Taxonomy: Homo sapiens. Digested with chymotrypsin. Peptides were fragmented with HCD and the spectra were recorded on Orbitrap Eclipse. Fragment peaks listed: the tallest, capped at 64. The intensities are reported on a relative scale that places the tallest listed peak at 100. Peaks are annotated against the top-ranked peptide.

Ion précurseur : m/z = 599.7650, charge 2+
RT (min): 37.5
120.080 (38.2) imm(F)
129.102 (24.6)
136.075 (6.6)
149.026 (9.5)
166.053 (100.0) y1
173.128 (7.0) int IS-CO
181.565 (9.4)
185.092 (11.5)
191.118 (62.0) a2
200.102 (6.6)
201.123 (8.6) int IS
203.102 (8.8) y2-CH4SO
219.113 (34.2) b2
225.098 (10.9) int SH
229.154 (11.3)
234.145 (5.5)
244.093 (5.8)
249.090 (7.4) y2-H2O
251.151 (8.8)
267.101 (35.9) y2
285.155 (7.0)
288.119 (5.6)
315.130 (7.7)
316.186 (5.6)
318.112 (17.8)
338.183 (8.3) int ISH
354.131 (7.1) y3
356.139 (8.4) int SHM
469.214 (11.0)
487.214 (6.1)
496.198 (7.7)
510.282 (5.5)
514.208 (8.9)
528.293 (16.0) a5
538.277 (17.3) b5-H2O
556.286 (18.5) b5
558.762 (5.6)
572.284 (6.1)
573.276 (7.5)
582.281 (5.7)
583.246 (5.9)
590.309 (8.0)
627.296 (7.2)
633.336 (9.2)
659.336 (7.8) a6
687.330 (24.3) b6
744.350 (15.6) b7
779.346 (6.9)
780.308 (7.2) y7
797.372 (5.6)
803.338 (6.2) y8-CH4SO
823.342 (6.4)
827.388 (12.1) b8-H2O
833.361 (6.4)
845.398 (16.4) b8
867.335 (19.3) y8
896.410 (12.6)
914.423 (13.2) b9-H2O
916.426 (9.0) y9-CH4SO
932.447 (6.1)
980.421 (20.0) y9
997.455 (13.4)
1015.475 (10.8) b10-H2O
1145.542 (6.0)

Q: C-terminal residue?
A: M, that is, methionine.

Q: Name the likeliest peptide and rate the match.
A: {"AFISHMGTSTM[Oxidation]": "firm"}

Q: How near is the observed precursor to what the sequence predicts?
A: Theoretical m/z = 599.7652, thus error = -0.3 ppm.

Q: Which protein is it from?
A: Ubiquitin carboxyl-terminal hydrolase 5 (USP5, P45974), residues 805 to 815 (other genes whose proteins hold it: 1).

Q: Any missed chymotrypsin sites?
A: missed=1; after F2.

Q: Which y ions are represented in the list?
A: y1, y2, y3, y7, y8 and y9.